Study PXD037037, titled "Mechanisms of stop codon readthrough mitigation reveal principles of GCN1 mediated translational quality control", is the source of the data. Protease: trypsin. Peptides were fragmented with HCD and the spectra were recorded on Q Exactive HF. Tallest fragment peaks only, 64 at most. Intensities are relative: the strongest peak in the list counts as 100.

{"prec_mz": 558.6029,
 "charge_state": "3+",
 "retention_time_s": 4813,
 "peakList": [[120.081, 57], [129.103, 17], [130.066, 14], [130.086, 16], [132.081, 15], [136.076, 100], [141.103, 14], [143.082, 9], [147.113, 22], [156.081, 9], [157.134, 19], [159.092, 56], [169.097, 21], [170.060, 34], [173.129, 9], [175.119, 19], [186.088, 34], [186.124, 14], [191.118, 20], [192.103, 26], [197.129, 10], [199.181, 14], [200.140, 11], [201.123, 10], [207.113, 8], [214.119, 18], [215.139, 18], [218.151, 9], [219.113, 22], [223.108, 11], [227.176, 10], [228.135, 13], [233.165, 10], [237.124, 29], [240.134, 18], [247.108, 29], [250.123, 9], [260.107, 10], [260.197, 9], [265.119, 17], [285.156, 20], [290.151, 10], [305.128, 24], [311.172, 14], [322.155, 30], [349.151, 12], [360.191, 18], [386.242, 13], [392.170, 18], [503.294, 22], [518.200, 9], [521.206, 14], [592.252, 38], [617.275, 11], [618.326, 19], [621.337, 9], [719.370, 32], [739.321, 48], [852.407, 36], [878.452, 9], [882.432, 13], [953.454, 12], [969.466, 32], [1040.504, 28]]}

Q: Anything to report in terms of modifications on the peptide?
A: Negative.

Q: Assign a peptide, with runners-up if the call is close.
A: WYANVASYTDAERK
Conf.: 99%

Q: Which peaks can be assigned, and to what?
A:
- 129.103: y1-H2O
- 130.086: y1-NH3
- 136.076: immonium Y
- 147.113: y1
- 159.092: immonium W
- 285.156: internal ANV
- 322.155: a2
- 349.151: internal YAN
- 360.191: y6(2+)
- 503.294: y4
- 518.200: b4-NH3
- 617.275: b5-NH3
- 618.326: y5
- 719.370: y6
- 882.432: y7
- 969.466: y8
- 1040.504: y9

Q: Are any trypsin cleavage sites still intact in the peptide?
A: 1, located after R13.

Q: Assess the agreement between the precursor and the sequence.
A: Theory gives m/z 558.6021; the error is then +1.4 ppm.

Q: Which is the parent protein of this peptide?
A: Probable elongation factor 1-beta/1-delta 1 (eef-1B.1, P34460, Caenorhabditis elegans), residues 55 to 68.